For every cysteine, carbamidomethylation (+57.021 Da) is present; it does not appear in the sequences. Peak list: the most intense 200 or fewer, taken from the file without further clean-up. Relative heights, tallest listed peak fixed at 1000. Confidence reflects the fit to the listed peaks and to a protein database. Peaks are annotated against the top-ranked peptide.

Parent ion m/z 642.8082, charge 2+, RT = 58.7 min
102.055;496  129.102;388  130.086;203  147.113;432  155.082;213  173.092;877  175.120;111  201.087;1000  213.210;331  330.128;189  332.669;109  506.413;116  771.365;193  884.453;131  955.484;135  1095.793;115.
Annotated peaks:
147.11	y1
771.37	y7
884.45	y8
955.48	y9
201.09	b2
330.13	b3
129.10	y1-H2O
130.09	y1-NH3
173.09	a2
102.06	immonium E
Top hit: AEEAIAMIASEK, carrying a sodium ion in place of a proton (+21.982 Da) at an undetermined site, low, 40%
Measured neutral mass: 1283.602 Da

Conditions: Source organism: Microbacterium sp. LEw-1055. The sample: strain: Viu22. The proteins had been digested by trypsin. Spectra were acquired on Q Exactive HF.